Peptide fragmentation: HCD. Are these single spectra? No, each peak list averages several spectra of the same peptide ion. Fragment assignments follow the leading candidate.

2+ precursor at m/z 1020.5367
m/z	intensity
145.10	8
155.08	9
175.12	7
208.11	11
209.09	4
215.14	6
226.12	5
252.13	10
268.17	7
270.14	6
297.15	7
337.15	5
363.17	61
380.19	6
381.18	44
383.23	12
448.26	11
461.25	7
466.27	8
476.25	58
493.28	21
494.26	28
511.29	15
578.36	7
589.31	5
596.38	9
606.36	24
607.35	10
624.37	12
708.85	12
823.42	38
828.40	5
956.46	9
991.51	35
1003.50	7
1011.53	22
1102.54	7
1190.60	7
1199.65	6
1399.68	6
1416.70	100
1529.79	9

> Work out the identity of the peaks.
b2-H2O (208.11); b2-NH3 (209.09); int. TL (215.14); b2 (226.12); int. PAT-H2O (252.13); int. PAT (270.14); b3 (297.15); b4-H2O (380.19); b4-NH3 (381.18); int. PATL (383.23); y3 (461.25); b5-H2O (493.28); b5-NH3 (494.26); b5 (511.29); y4 (589.31); a6 (596.38); b6-H2O (606.36); b6 (624.37); y12²⁺ (708.85); y6 (823.42); y8 (991.51); p-H2O²⁺ (1011.53); y9-NH3 (1102.54); y10 (1190.60); b12-H2O (1199.65); y12-NH3 (1399.68); y12 (1416.70); y13 (1529.79)

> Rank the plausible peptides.
1. QPATLIPEAQPAPHQWQK (secure, 99%)